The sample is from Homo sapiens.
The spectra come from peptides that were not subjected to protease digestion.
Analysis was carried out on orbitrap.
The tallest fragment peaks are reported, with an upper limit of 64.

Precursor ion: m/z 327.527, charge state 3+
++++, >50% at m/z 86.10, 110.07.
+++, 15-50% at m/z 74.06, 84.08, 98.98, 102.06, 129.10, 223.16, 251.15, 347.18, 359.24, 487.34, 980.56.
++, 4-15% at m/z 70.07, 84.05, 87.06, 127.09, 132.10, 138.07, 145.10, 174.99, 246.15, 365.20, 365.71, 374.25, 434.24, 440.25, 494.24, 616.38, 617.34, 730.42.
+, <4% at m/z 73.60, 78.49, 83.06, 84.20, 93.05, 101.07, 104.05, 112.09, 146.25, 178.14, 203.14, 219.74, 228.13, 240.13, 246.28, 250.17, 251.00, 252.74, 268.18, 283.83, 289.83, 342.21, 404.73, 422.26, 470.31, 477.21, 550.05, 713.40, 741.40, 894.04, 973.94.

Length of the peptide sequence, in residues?
Number of residues: 8.

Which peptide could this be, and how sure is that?
HLNEKRAL
Chance of being right: 0.99
Lower-ranked matches: -

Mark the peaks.
84.05: imm. E-H2O, 84.08: imm. K-NH3, 86.10: imm. L/I, 87.06: imm. N, 102.06: imm. E, 110.07: imm. H, 112.09: imm. R-NH3, 132.10: y(1), 203.14: y(2), 223.16: a(2), 228.13: internal-LN, 251.15: b(2), 342.21: y(3)-NH3, 347.18: b(3)-H2O, 359.24: y(3), 365.20: b(3), 365.71: y(6)^2, 422.26: y(7)^2, 470.31: y(4)-NH3, 477.21: b(4)-NH3, 487.34: y(4), 494.24: b(4), 616.38: y(5), 713.40: y(6)-NH3, 730.42: y(6)

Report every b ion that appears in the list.
b2, b3 and b4.

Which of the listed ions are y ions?
y1, y2, y3, y4, y5, y6 and y7.